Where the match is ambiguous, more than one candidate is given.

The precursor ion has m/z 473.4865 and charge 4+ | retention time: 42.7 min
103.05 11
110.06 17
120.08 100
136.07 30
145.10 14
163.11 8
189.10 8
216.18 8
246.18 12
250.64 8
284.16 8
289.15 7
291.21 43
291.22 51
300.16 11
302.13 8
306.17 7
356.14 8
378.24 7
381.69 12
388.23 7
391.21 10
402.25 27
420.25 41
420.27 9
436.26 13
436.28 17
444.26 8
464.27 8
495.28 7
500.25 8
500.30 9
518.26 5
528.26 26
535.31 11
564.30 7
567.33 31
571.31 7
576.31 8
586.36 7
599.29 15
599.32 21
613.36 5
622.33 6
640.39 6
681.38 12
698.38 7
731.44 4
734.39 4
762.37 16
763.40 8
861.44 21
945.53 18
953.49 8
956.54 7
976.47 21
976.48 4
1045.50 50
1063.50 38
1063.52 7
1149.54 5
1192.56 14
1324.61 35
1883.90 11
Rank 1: [iTRAQ4plex]-VM[Oxidation]HAYVDSFNFEK[iTRAQ4plex], probability 0.99
Mods: an iTRAQ 4-plex tag on the N-terminus, oxidation on M2 and an iTRAQ 4-plex tag on K13
Share of listed intensity explained: 47%
Bond coverage: 10 of 12
Order taken from the database: V1-M2, F9-N10
Fragment matches: 291.22 is y1; 1045.50 is b8-H2O; 420.25 is y2; 1063.50 is b8; 1324.61 is b10; 567.33 is y3; 402.25 is y2-H2O; 528.26 is b3; 861.44 is b6; 976.47 is b7; 599.32 is b4; 762.37 is b5; 1192.56 is b9-H2O; 381.69 is b5 2+; 535.31 is b4-CH4SO; 300.16 is b4 2+; 391.21 is b2; 284.16 is y3 2+; 216.18 is a1; 356.14 is M[Oxidation]HA internal; 571.31 is a4

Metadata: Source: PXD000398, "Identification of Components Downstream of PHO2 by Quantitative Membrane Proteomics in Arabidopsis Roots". This sample is of Arabidopsis thaliana origin. The sample: material: root; fraction: SCX fraction 48. The peptides come from proteins digested with trypsin. What were the spectra measured on? TripleTOF 5600.